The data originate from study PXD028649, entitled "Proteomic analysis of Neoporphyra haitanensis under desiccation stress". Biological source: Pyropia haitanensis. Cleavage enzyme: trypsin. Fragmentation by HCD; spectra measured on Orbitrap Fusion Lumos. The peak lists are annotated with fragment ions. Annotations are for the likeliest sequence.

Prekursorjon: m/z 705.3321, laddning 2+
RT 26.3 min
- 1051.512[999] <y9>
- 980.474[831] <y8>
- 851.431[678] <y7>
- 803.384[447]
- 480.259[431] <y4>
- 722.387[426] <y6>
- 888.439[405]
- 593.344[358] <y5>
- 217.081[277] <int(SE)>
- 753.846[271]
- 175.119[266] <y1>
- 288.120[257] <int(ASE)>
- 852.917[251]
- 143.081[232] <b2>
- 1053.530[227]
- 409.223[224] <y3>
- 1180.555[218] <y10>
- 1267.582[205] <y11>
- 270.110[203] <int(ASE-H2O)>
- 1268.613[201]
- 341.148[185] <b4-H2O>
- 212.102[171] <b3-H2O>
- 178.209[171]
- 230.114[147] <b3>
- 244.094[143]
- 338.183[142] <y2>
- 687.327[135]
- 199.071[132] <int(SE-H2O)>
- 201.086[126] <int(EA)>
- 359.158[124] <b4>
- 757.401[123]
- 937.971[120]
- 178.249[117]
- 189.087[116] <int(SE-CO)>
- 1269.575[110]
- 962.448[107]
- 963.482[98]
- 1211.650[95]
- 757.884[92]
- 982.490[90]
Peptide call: AASEAEEEIAAYR (99%)
Modifications: none | Calculated mass: 1408.6470 Da | Error: +1.8 ppm | Intensity explained: 68% | Bonds covered: 11 of 12 | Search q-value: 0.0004 | Protein match: Uncharacterized protein (I4F81_001501, A0ACC3BLW1) | Residues: 38-50